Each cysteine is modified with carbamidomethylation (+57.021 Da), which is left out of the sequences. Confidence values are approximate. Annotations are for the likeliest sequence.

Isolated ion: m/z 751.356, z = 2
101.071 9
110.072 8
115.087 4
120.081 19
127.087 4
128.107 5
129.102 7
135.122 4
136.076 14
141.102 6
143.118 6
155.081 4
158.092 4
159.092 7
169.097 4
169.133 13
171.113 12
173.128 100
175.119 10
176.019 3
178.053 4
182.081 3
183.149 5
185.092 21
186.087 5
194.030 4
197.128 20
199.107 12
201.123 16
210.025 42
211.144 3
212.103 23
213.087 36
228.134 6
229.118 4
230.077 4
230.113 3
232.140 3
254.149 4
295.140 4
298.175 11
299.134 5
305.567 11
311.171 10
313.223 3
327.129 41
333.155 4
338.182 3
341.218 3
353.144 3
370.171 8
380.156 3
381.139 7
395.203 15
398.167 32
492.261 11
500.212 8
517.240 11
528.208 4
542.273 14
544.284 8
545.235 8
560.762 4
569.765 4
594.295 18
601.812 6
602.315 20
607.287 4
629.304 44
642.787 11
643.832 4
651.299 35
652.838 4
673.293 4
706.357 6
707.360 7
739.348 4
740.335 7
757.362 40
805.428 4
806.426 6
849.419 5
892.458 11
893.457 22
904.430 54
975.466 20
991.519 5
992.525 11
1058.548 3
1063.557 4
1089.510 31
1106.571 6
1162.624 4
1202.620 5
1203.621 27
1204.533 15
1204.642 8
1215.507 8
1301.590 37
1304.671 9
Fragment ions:
| m/z | ion |
|---|---|
| 182.081 | y1 |
| 338.182 | y2 |
| 395.203 | y3 |
| 542.273 | y4 |
| 629.304 | y5 |
| 757.362 | y6 |
| 904.430 | y7 |
| 975.466 | y8 |
| 1089.510 | y9 |
| 1204.533 | y10 |
| 1301.590 | y11 |
| 651.299 | y11++ |
| 201.123 | b2 |
| 298.175 | b3 |
| 739.348 | y6-H2O |
| 740.335 | y6-NH3 |
| 642.787 | y11-NH3++ |
| 173.128 | a2 |
| 158.092 | int. NA-CO |
| 183.149 | int. IP-CO |
| 185.092 | int. PD-CO |
| 186.087 | int. NA |
| 211.144 | int. IP |
| 213.087 | int. PD |
| 230.077 | int. DN |
| 327.129 | int. PDN |
| 333.155 | int. NAF |
| 398.167 | int. PDNA |
| 545.235 | int. PDNAF |
| 673.293 | int. PDNAFQ |
| 101.071 | imm(Q) |
| 120.081 | imm(F) |
| 136.076 | imm(Y) |
Rank 1: SIPDNAFQSFGRY - confident
Modifications: none
Formula: C68H96N18O21
Calculated mass: 1500.6997 Da
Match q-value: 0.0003
Source protein: Chondroadherin (Chad, O55226)
Protein positions: 232-244
Organism: Mus musculus
Neutral mass: 1500.697 Da
Specificity: one end was not made by the enzyme

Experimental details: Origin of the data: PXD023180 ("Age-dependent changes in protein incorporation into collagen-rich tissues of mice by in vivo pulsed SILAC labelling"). Source organism: Mus musculus. The sample: treatment: pulsed SILAC heavy lysine diet. Proteins were proteolysed with trypsin. Fragmentation = HCD.